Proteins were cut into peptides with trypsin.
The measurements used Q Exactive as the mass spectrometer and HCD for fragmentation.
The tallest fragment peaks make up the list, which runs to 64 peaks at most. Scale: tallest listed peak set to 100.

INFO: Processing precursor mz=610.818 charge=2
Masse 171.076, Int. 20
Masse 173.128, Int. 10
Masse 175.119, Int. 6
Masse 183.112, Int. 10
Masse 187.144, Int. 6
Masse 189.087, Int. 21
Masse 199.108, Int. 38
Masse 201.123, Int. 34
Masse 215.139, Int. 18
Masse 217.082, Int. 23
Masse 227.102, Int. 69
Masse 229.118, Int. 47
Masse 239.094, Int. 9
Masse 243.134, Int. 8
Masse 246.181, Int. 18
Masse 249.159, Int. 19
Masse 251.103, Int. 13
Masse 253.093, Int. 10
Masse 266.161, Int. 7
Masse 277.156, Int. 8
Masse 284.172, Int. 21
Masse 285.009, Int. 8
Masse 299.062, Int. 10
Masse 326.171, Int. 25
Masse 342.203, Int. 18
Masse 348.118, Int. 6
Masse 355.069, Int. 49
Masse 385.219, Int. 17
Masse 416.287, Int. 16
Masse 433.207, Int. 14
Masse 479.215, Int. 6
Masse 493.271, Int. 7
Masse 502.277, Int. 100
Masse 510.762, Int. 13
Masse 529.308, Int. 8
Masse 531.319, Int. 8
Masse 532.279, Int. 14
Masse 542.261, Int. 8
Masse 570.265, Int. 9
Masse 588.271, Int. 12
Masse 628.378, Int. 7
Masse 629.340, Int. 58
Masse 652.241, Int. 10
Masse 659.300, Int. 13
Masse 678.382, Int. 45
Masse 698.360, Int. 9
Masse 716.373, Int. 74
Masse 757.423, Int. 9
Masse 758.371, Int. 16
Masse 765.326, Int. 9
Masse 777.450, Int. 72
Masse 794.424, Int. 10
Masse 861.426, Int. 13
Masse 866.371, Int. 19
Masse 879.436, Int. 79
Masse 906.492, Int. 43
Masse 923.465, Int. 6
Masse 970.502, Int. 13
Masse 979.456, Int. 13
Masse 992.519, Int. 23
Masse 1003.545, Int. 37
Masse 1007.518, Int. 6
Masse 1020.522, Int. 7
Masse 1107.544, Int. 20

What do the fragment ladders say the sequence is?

The uncharged mass of the precursor at m/z 610.818 (2+) is 1219.621 Da.

y ladder, read from the C-terminal end, beginning with water plus a proton (19.018):
y2 284.172: +265.154 = a gap that may be H + K (this step gives no order)
y3 385.219: +101.047 = T
y5 629.340: +244.121 = a gap that may be F + P, or L/I + M (this step gives no order)
y6 716.373: +87.033 = S
y7 879.436: +163.063 = Y
y8 992.519: +113.083 = L/I
y9 1107.544: +115.025 = D
What remains between the final y ion and the whole peptide (MH+)? 113.08 = L/I

The b-ion series, read from the N-terminus, with a start of 1.007 (one proton):
b2 229.118: +228.111 = a gap that may be D + L/I, or E + V, or M + P (this step gives no order)
b3 342.203: +113.085 = L/I

So far the sequence reads LDLYS<gap 244.121>T<gap 265.154>, with masses in place of the unread parts. L = Leu or Ile.

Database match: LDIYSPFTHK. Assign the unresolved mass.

The gap of 244.121 is PF, calculated 244.121.
The gap of 265.154 is HK, calculated 265.154.
Calculated mass 1219.624 Da; observed 1219.621 Da.

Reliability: 99%
Annotation: 201.123 is a2+ | 229.118 is b2+ | 266.161 is y2-H2O+ | 284.172 is y2+ | 342.203 is b3+ | 385.219 is y3+ | 433.207 is internal SPFT | 479.215 is internal DIYS | 629.340 is y5+ | 698.360 is y6-H2O+ | 716.373 is y6+ | 861.426 is y7-H2O+ | 879.436 is y7+ | 992.519 is y8+ | 1107.544 is y9+
Likely interfering peptide: TDPEVFDAVVK/2 at m/z 610.31, with 217.082 is b2+ | 246.181 is y2+ | 416.287 is y4+ | 678.382 is y6+ | 777.450 is y7+ | 906.492 is y8+ | 1003.545 is y9+